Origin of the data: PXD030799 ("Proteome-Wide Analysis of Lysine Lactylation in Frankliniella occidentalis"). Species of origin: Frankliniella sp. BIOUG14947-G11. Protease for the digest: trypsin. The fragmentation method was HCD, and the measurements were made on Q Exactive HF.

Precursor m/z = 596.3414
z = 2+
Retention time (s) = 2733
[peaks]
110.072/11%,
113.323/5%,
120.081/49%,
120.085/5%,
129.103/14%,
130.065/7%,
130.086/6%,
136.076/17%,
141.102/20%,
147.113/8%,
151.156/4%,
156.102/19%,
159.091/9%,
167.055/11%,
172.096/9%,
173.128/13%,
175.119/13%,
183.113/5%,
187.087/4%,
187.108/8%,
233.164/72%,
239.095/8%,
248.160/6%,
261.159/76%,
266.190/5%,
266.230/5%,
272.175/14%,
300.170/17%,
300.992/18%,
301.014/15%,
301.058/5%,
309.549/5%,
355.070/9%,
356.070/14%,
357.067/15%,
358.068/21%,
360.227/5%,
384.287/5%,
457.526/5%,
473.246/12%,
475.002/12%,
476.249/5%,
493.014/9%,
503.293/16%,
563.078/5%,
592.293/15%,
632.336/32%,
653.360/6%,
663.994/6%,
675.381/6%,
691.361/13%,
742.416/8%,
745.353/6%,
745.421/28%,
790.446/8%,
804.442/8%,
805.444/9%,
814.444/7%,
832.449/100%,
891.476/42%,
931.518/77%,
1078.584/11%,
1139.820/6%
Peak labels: y(1) = 175.12 | y(3) = 503.29 | y(4) = 632.34 | y(5) = 745.42 | y(6) = 832.45 | y(7) = 931.52 | y(8) = 1078.58 | b(2) = 261.16 | b(3) = 360.23 | y(6)-H2O = 814.44 | a(2) = 233.16 | int. VS = 187.11 | imm(F) = 120.08
Proposed sequence: LFVSLEQK(+72.02)R, probability 90%
Molecular formula: C54H90N14O16
Precursor mass error: +1.9 ppm
Bonds covered: 7 of 8
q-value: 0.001
Peptide ends: one end was not made by the enzyme
Residues whose order the peaks leave open: Q7-K8